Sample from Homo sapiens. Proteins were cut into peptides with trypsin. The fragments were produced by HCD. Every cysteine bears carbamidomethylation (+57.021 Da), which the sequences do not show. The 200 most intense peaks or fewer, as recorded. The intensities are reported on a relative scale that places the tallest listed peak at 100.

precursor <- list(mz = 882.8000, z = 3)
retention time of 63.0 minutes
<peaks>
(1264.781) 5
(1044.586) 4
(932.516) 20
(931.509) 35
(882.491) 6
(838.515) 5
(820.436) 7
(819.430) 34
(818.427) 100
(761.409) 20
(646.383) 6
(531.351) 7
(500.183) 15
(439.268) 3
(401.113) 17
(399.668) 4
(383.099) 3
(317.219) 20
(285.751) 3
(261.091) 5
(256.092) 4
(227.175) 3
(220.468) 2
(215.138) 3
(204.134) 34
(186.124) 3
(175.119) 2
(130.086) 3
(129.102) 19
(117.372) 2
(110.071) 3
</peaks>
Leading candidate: LPLTTLAQCLM(+15.99)EGSAILGDDTLLGK, probability 0.90
Mods: oxidation on M11
Error: +4.7 ppm
Explained intensity: 81%
Backbone bonds with an ion: 9 of 24
Neutral mass: 2645.378 Da
Ions assigned: y1-H2O+ (129.102), y1-NH3+ (130.086), y2-H2O+ (186.124), y2+ (204.134), internal-LT (215.138), internal-IL (227.175), y3+ (317.219), y5+ (531.351), y6+ (646.383), y7+ (761.409), y8+ (818.427), y8+ 13C (819.430), y8+ 13C2 (820.436), b8+ (838.515), y9+ (931.509), y9+ 13C (932.516), y10+ (1044.586)